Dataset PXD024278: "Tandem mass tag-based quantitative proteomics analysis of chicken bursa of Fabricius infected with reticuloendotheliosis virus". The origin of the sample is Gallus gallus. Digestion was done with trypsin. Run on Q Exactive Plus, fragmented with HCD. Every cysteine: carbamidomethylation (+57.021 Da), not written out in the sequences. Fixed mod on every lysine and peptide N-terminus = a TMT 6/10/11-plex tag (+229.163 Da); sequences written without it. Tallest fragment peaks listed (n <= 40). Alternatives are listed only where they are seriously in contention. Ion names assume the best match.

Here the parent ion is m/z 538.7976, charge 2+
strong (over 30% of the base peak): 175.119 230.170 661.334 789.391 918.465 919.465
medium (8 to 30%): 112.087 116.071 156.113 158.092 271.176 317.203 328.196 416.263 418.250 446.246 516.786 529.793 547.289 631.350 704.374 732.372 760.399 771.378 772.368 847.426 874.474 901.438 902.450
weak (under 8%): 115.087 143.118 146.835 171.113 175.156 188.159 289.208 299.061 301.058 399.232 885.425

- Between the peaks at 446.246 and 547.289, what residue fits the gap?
  The gap is 101.043, which matches threonine (T), residue mass 101.048.

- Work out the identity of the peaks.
    112.087 imm. R-NH3
  143.118 internal GL-CO
  158.092 y1-NH3
  171.113 internal GL
  175.119 y1
  230.170 whole tag
  271.176 y2-NH3
  289.208 a1
  317.203 b1
  328.196 y3-NH3
  399.232 y4-NH3
  416.263 y4
  418.250 a2
  446.246 b2
  529.793 p-H2O^2+
  547.289 b3
  631.350 y6
  661.334 b4
  704.374 a5
  732.372 b5
  760.399 y7
  771.378 b6-H2O
  772.368 b6-NH3
  789.391 b6

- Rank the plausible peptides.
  {"SETNAGLR": "99%"}

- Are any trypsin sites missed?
  It has none.

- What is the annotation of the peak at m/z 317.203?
  Identity of m/z 317.203: b1 - the first residue (S), charge 1+.